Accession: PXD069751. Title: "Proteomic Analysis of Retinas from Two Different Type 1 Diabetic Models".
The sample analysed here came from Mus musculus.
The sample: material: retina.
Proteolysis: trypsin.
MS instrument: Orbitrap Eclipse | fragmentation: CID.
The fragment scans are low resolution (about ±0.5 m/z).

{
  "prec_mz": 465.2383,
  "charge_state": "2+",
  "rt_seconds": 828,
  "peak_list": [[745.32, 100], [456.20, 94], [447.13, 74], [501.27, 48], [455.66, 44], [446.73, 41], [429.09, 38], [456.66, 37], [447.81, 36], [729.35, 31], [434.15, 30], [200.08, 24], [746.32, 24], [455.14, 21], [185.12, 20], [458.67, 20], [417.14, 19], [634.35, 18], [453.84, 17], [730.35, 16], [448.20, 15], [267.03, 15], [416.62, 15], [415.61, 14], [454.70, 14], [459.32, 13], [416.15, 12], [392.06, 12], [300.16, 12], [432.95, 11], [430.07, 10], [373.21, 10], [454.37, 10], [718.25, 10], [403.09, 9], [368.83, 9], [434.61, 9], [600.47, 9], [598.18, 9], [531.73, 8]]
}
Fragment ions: y4 (501.27); y6 +DE (745.32); y6(2+) (373.21); b2 +LA (185.12); b3 +D (300.16); b4 +E (429.09); prec-H2O(2+) (456.20); b4 M+1 (430.07); y6 M+1 (746.32)
Rank 1: LADEPTQR (0.90)
Mods: none
Monoisotopic mass: 928.4614 Da
Matched intensity: 36%
Bond coverage: 3 of 7
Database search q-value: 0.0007
Order not fixed by the main ion series: L1-A2, P5-R8